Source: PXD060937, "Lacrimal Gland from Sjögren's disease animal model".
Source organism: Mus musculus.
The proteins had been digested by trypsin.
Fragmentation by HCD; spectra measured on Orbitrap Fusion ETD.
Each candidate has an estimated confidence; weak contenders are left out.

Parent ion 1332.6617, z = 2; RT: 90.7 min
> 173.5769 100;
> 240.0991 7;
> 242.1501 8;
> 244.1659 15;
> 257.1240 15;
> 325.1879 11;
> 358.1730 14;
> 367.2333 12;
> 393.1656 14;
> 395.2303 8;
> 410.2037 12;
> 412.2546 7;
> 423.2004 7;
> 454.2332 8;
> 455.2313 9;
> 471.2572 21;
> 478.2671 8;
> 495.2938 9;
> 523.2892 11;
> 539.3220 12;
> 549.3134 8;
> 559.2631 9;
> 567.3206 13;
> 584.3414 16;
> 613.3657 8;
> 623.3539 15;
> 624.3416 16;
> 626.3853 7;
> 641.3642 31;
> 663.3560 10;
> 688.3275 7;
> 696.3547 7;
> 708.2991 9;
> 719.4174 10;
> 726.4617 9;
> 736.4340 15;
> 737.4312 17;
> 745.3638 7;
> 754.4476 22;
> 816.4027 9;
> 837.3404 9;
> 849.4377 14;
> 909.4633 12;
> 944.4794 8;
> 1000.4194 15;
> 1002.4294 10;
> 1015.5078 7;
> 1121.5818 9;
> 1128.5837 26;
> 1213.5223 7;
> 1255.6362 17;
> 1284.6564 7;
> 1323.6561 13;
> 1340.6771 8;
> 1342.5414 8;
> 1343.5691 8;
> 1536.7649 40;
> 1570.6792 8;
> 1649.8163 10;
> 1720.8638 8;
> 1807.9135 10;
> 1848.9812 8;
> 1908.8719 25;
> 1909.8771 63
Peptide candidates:
#1 PGPGGGPGPAAGAALPDQSFLWNVFQR: highly likely, 90%
Modified residues: none
Monoisotopic mass: 2663.3245 Da
Share of listed intensity explained: 23%
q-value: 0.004
Source protein: Programmed cell death protein 6 (Pdcd6, P12815)
Location: 8-34
Species: Mus musculus
Neutral mass: 2663.309 Da
Order not shown by the fragments: P1-G2, P3-G6, P7-A10, G12-A13, P16-D17, Q18-L21, V24-R27
Labelled peaks: 549.3134 = y4; 663.3560 = y5 +N; 849.4377 = y6 +W; 1536.7649 = y12; 1720.8638 = y14 +AL; 1121.5818 = y21(2+); 1255.6362 = y25(2+); 423.2004 = b6; 745.3638 = b10; 816.4027 = b11 +A; 1015.5078 = b14 +GAA; 1128.5837 = b15 +L; 1340.6771 = b17 +PD; 559.2631 = b8-H2O; 1323.6561 = precursor-H2O(2+); 454.2332 = LPDQ internal; 688.3275 = PDQSFL internal